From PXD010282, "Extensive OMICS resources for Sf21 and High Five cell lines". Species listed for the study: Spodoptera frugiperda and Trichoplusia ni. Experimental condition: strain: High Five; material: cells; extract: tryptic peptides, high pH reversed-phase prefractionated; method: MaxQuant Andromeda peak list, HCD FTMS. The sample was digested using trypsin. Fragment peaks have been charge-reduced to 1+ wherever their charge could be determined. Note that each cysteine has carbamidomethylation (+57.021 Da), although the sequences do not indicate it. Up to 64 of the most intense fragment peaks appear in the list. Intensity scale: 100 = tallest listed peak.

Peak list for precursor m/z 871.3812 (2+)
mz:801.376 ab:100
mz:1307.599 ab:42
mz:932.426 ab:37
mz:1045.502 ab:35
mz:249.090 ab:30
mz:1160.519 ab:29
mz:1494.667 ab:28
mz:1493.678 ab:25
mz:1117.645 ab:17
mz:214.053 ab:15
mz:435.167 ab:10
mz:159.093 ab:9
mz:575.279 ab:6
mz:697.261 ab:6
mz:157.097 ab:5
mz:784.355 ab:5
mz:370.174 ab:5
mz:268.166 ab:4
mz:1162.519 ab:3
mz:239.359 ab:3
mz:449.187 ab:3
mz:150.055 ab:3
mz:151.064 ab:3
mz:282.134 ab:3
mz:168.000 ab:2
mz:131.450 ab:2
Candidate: TM(+15.99)WFDLMPETSPRD
Posterior probability: 99%
Not ruled out: nothing close
Modified residues: oxidation on M2 | Elemental formula: C76H112N18O25S2 | Intensity explained: 79% | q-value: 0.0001 | Protein: Extended synaptotagmin-2-A isoform X1 (LOC113492714, A0A7E5VCV0) | Residues: 808-821 | Neutral mass: 1740.748 Da | Stretches of unproven order: T1-M2, P8-E9, T10-D14
Fragment assignments: y7 (801.376); y11 (1307.599); y8 (932.426); y9 (1045.502); b2 (249.090); y10 (1160.519); y12 (1493.678); b3 (435.167); W immonium (159.093); y5 (575.279); b5 (697.261); y7-NH3 (784.355); y3-NH3 (370.174)